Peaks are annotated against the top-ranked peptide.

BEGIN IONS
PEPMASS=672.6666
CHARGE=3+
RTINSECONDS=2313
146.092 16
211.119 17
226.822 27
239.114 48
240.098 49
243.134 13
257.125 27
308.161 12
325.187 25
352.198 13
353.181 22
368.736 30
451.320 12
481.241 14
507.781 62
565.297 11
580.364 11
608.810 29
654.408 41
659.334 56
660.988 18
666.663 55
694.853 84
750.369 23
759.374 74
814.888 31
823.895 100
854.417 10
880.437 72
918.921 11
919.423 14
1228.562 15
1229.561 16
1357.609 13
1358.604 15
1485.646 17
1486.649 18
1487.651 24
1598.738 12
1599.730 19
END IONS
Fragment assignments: 451.320 y1 +K[TMTpro]; 580.364 y2 +E; 368.736 y3^2 +R; 507.781 y5^2 +YD; 565.297 y6^2 +D; 608.810 y7^2 +S; 659.334 y8^2 +T; 694.853 y9^2 +A; 759.374 y10^2 +E; 823.895 y11^2 +E; 880.437 y12^2 +I; 257.125 b2 +QQ; 750.369 y10-H2O^2; 814.888 y11-H2O^2; 239.114 b2-H2O; 240.098 b2-NH3; 352.198 b3-H2O; 353.181 b3-NH3; 481.241 b4-H2O; 666.663 precursor-H2O^3; 243.134 internal IE
Proposed sequence: QQIEEATSDYDREK[TMTpro]
Posterior probability: 99%
Lower-ranked matches: nothing close
Calculated monoisotopic mass: 2014.9768 Da; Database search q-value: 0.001; Measured neutral mass: 2014.978 Da; Order not fixed by the main ion series: Y10-D11

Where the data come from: Protease used: trypsin. Note that the instrument was Orbitrap Fusion Lumos.